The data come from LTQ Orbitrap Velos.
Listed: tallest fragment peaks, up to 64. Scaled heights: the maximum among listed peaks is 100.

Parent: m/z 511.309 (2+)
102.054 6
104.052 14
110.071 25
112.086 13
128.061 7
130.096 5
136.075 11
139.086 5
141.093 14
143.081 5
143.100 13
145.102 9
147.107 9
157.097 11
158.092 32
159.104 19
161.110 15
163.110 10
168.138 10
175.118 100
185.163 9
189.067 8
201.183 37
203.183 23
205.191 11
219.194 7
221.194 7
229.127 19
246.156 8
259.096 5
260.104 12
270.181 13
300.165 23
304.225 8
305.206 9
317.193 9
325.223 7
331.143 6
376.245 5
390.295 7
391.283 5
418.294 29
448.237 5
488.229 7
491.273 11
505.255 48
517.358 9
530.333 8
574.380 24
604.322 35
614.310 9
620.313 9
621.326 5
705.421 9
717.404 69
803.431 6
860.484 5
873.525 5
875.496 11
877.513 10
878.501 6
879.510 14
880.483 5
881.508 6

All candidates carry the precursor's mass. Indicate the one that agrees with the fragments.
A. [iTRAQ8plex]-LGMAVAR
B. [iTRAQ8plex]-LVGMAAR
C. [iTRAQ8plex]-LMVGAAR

Which one? B, [iTRAQ8plex]-LVGMAAR.

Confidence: secure, 99%
Ions assigned: [(104.052, "immonium M"), (112.086, "immonium R-NH3"), (143.081, "internal-AA"), (157.097, "internal-VG"), (158.092, "y_1-NH3"), (175.118, "y_1"), (189.067, "internal-GM"), (229.127, "y_2-NH3"), (246.156, "y_2"), (260.104, "internal-GMA"), (300.165, "y_3-NH3"), (317.193, "y_3"), (331.143, "internal-GMAA"), (390.295, "a_1"), (418.294, "b_1"), (448.237, "y_4"), (488.229, "y_5-NH3"), (505.255, "y_5"), (517.358, "b_2"), (574.380, "b_3"), (604.322, "y_6"), (705.421, "b_4")]